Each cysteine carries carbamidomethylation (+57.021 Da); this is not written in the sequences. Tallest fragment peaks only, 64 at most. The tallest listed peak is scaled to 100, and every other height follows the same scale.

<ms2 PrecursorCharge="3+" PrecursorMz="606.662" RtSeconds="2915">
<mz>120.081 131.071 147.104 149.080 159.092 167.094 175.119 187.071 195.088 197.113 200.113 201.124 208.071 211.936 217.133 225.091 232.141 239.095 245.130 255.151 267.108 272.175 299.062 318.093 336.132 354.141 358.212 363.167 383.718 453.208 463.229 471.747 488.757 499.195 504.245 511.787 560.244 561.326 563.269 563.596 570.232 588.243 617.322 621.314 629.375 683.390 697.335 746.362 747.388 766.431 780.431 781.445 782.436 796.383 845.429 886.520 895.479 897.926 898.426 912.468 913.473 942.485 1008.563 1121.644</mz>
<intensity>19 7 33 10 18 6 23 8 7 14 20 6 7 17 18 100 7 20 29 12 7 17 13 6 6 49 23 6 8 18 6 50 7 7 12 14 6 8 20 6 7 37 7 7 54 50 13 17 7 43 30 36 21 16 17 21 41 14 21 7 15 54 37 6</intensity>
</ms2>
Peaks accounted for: 175.119 [y(1)], 232.141 [y(2)], 629.375 [y(6)], 766.431 [y(7)], 383.718 [y(7)++], 895.479 [y(8)], 1008.563 [y(9)], 1121.644 [y(10)], 561.326 [y(10)++], 683.390 [y(12)++], 354.141 [b(3)], 453.208 [b(4)], 697.335 [b(6)], 336.132 [b(3)-H2O], 358.212 [int. PFI], 463.229 [int. HEVP], 120.081 [immonium F]
Top hit: SHEVPFILEHGQIVGR
How sure: 99%
Chemical formula: C82H128N24O23
Intensity explained: 33%
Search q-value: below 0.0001
Source protein: Uncharacterized protein (BruAb1_0332, Q57F52)
Species: Brucella abortus
Stretches of unproven order: S1-E3, P5-F6, G11-V14

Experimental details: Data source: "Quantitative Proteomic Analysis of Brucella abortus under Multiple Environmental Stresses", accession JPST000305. Source organism: Brucella abortus. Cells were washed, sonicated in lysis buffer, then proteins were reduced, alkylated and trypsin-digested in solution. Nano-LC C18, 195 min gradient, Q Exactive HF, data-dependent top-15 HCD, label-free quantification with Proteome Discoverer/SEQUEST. Sample details: strain: 104-M; material: cells. The digest was prepared with trypsin.